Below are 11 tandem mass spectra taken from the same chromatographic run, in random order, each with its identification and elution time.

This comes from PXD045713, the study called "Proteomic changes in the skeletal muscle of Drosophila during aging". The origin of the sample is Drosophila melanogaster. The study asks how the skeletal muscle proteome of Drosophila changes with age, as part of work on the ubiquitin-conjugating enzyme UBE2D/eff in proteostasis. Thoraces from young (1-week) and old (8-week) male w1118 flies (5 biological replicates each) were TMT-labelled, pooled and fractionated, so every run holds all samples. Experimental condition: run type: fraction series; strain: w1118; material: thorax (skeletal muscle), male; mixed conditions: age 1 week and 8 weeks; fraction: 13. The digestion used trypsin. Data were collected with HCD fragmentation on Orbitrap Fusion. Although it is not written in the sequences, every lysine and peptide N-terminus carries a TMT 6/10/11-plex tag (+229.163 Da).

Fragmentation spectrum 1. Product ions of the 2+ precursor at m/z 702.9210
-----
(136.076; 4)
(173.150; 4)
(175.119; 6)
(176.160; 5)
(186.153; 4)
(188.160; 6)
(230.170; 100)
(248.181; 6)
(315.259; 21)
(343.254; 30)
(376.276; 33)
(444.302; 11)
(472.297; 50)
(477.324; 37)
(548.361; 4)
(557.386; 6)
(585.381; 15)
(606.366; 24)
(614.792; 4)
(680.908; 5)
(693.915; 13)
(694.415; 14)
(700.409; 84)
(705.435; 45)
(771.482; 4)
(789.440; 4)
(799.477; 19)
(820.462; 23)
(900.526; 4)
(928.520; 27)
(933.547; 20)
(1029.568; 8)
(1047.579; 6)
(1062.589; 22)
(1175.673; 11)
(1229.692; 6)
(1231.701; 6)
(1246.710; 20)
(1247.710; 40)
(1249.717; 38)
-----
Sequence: LELDVETK [confident]
Annotation:
230.170  tag ion
700.409  b4
472.297  b2
705.435  y4
477.324  y2
376.276  y1
343.254  b1
928.520  b6
606.366  y3
820.462  y5
1062.589  y7
315.259  a1
933.547  y6
799.477  b5
585.381  b3
694.415  precursor-NH3^2+
693.915  precursor-H2O^2+
444.302  a2
1029.568  b7
557.386  a3
900.526  a6
771.482  a5
RT: 69.9 min

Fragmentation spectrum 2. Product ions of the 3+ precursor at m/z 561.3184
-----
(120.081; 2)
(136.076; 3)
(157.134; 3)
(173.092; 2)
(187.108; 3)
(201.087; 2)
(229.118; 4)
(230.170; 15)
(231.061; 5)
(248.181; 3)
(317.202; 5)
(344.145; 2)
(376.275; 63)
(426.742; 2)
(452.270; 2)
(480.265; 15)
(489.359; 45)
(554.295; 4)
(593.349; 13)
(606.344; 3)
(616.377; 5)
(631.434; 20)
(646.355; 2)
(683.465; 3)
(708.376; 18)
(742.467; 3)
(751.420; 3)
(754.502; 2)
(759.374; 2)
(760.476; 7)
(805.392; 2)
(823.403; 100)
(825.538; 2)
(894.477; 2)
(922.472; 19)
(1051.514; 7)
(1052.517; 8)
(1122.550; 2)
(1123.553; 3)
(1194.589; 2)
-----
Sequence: SYLDDVEAAIK [confident]
Annotation:
823.403  b5
376.275  y1
489.359  y2
631.434  y4
922.472  b6
708.376  b4
230.170  tag ion
480.265  b2
593.349  b3
1052.517  b7 iso1
1051.514  b7
760.476  y5
317.202  b1
231.061  int DD
229.118  int LD
136.076  immonium Y
742.467  y5-H2O
1123.553  b8 iso1
173.092  int EA-CO
452.270  a2
201.087  int EA
1122.550  b8
805.392  b5-H2O
894.477  a6
344.145  int LDD
RT: 93.8 min

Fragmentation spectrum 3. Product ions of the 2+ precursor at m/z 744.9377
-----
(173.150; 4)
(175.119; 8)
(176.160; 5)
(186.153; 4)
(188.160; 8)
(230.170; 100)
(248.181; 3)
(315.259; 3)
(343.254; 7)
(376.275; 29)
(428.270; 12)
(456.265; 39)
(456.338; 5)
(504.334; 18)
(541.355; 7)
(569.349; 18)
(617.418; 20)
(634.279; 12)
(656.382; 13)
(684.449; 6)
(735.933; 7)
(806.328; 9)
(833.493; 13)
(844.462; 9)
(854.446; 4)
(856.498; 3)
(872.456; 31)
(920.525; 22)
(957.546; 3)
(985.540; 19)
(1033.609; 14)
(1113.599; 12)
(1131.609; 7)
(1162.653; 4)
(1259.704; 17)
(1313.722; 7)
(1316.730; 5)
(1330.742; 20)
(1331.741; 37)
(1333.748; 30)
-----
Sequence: PELSSELQK [confident]
Annotation:
230.170  tag ion
456.265  b2
872.456  b6
376.275  y1
920.525  y6
617.418  y3
985.540  b7
569.349  b3
504.334  y2
1033.609  y7
833.493  y5
656.382  b4
1113.599  b8
428.270  a2
844.462  a6
541.355  a3
735.933  precursor-H2O^2+
854.446  b6-H2O
1162.653  y8
957.546  a7
RT: 54.7 min

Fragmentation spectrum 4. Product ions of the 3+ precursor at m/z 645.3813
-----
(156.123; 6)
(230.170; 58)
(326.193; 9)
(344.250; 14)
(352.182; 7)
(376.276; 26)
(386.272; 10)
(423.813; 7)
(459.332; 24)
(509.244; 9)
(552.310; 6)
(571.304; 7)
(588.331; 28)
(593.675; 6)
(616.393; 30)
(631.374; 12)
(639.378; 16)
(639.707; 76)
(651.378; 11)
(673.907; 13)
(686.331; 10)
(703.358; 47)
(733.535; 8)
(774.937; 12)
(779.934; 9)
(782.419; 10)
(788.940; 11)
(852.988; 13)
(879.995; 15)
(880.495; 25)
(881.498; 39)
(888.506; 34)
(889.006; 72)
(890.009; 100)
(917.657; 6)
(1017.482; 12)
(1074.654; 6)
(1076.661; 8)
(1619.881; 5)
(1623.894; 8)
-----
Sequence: RSDDNAEALKK [confident]
Annotation:
639.707  precursor-NH3^3+
230.170  tag ion
703.358  b4
616.393  y7^2+
588.331  b3
376.276  y1
459.332  y4^2+
639.378  precursor-H2O^3+
673.907  y8^2+
1017.482  b7
774.937  y10^2+
386.272  b1
686.331  b4-NH3
779.934  b10^2+
509.244  b7^2+
733.535  y2
352.182  b4^2+
423.813  y3^2+
571.304  b3-NH3
917.657  y4
RT: 29.7 min

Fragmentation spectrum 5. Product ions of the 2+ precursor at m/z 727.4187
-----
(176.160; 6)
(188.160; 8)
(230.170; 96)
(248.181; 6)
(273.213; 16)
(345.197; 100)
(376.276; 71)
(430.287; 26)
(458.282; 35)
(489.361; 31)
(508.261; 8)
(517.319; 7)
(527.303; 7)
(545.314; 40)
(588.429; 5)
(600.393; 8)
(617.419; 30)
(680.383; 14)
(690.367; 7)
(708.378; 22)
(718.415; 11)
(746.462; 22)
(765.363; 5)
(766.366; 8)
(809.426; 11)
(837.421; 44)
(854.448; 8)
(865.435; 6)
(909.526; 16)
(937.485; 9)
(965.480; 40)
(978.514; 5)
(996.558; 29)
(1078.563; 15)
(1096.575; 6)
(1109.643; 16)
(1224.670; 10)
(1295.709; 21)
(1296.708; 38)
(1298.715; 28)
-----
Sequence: DISYEQLK [confident]
Annotation:
345.197  b1
230.170  tag ion
376.276  y1
837.421  b5
545.314  b3
965.480  b6
458.282  b2
489.361  y2
617.419  y3
996.558  y6
430.287  a2
746.462  y4
708.378  b4
909.526  y5
1109.643  y7
1078.563  b7
680.383  a4
718.415  precursor-H2O^2+
809.426  a5
937.485  a6
600.393  y3-NH3
690.367  b4-H2O
527.303  b3-H2O
517.319  a3
RT: 57.0 min

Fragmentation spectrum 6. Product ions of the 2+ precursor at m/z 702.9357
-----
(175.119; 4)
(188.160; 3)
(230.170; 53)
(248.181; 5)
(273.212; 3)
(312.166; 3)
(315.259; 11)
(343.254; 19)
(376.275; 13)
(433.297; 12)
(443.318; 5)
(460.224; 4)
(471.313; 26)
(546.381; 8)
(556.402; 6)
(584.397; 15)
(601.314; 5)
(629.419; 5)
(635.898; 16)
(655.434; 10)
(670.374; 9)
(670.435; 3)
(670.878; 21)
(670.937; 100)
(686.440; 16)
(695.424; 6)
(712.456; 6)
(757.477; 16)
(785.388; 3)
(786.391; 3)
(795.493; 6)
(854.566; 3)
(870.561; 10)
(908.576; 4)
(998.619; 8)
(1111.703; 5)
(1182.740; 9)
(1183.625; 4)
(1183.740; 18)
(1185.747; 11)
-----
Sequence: LQLAGM(ox)LGK [confident]
Annotation:
670.937  precursor-CH4SO^2+
230.170  tag ion
471.313  b2
343.254  b1
757.477  y6-CH4SO
686.440  y5-CH4SO
584.397  b3
376.275  y1
433.297  y2
315.259  a1
655.434  b4
870.561  y7-CH4SO
546.381  y3
998.619  y8-CH4SO
712.456  b5
795.493  b6-CH4SO
695.424  b5-NH3
556.402  a3
443.318  a2
629.419  y4-CH4SO
908.576  b7-CH4SO
RT: 72.5 min

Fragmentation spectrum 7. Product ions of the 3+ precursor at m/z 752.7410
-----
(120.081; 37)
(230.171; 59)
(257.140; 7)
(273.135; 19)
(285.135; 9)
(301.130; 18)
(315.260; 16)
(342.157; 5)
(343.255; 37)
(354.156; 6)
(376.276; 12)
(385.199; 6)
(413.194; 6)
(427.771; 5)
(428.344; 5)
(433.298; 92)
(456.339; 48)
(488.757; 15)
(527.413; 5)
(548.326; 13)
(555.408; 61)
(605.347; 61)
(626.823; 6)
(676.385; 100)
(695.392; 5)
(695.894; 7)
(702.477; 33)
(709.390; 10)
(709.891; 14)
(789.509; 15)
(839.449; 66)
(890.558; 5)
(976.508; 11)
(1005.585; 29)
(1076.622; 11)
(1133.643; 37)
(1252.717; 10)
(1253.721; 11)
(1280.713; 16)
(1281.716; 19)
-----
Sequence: LLVFSTDAGFHYAGDGK [confident]
Annotation:
676.385  y5
433.298  y2
839.449  y6
555.408  b3
605.347  y4
230.171  tag ion
456.339  b2
120.081  immonium F
343.255  b1
1133.643  b9
702.477  b4
1005.585  b7
1281.716  b10 iso1
273.135  int HY-CO
301.130  int HY
1280.713  b10
315.260  a1
488.757  y7^2+
789.509  b5
709.891  b11^2+ iso1
548.326  y3
376.276  y1
1253.721  a10 iso1
976.508  y7
1076.622  b8
1252.717  a10
709.390  b11^2+
285.135  int FH
257.140  int FH-CO
413.194  int AGFH
527.413  a3
342.157  int GFH
428.344  a2
890.558  b6
RT: 101.2 min

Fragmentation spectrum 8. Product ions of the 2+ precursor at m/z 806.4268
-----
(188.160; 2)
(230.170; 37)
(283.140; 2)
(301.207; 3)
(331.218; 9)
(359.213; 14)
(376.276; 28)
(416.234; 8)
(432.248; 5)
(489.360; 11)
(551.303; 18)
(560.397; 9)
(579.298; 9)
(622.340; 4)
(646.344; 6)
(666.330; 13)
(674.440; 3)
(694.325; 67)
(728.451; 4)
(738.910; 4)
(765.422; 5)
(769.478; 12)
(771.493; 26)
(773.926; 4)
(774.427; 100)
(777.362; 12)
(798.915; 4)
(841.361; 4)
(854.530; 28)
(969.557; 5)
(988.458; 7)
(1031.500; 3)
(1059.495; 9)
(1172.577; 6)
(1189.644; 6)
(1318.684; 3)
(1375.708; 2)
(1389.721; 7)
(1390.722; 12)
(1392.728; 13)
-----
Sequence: EGYDM(ox)PNALK [confident]
Annotation:
774.427  precursor-CH4SO^2+
694.325  b4
230.170  tag ion
376.276  y1
854.530  y6-CH4SO
771.493  y5
551.303  a3
359.213  b1
666.330  a4
777.362  b5-CH4SO
489.360  y2
1059.495  b8-CH4SO
331.218  a1
560.397  y3
579.298  b3
416.234  b2
988.458  b7-CH4SO
1189.644  y9-CH4SO
1172.577  b9-CH4SO
969.557  y7-CH4SO
841.361  b5
674.440  y4
283.140  int PNA
RT: 40.8 min

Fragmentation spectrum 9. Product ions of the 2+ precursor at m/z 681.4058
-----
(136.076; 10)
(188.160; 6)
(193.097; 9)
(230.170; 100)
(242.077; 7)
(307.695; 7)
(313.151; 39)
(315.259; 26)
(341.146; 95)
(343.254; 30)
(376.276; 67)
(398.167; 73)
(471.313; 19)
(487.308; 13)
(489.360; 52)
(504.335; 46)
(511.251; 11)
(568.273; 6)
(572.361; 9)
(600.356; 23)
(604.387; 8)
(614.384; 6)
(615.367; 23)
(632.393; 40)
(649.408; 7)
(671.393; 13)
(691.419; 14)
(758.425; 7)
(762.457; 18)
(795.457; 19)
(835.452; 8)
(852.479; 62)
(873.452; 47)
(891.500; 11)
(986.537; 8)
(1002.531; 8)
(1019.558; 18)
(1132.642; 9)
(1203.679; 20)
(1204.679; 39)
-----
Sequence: IQEASDLK [confident]
Annotation:
230.170  tag ion
376.276  y1
489.360  y2
873.452  b6
343.254  b1
315.259  a1
600.356  b3
471.313  b2
1019.558  y7
762.457  y5
691.419  y4
671.393  b4
891.500  y6
572.361  a3
986.537  b7
604.387  y3
1002.531  y7-NH3
758.425  b5
RT: 45.9 min

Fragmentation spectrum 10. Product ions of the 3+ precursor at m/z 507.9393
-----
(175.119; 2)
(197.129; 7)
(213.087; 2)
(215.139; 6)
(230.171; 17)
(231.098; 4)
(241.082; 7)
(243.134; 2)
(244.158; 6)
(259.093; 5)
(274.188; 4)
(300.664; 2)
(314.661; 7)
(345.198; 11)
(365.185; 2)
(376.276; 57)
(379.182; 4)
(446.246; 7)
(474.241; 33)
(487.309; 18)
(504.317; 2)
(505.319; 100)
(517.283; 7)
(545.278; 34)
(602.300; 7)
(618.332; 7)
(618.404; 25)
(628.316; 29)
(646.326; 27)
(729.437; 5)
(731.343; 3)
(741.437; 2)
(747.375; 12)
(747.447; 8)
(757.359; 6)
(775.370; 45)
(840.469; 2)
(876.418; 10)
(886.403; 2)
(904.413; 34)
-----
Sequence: DEATEEIEK [confident]
Annotation:
505.319  y2
376.276  y1
775.370  b5
904.413  b6
545.278  b3
474.241  b2
628.316  b4-H2O
646.326  b4
618.404  y3
487.309  y2-H2O
230.171  tag ion
747.375  a5
345.198  b1
876.418  a6
747.447  y4
618.332  a4
517.283  a3
446.246  a2
241.082  int EE-H2O
244.158  y2-H2O^2+
757.359  b5-H2O
215.139  int EI-CO
729.437  y4-H2O
259.093  int EE
231.098  int TE
213.087  int TE-H2O
886.403  b6-H2O
243.134  int EI
RT: 35.7 min

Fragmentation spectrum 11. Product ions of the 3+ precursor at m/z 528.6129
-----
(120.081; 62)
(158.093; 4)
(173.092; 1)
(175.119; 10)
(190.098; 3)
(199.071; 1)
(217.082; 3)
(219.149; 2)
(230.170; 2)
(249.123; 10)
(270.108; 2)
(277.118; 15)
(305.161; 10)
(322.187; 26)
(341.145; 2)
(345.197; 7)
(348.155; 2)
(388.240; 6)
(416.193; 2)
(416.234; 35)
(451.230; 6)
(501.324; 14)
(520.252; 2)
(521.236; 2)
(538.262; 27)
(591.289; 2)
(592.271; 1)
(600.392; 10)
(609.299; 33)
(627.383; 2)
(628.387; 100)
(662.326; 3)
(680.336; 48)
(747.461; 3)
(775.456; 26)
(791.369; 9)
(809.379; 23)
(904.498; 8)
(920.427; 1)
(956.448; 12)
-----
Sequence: DALVFEAASEFR [confident]
Annotation:
628.387  b4
120.081  immonium F
680.336  y6
416.234  b2
609.299  y5
538.262  y4
322.187  y2
775.456  b5
809.379  y7
277.118  int FE
501.324  a3
956.448  y8
175.119  y1
249.123  int FE-CO
600.392  a4
305.161  y2-NH3
791.369  y7-H2O
904.498  b6
345.197  b1
451.230  y3
388.240  a2
158.093  y1-NH3
747.461  a5
217.082  int SE
662.326  y6-H2O
521.236  y4-NH3
591.289  y5-H2O
348.155  int FEA
230.170  tag ion
520.252  y4-H2O
199.071  int SE-H2O
592.271  y5-NH3
RT: 99.0 min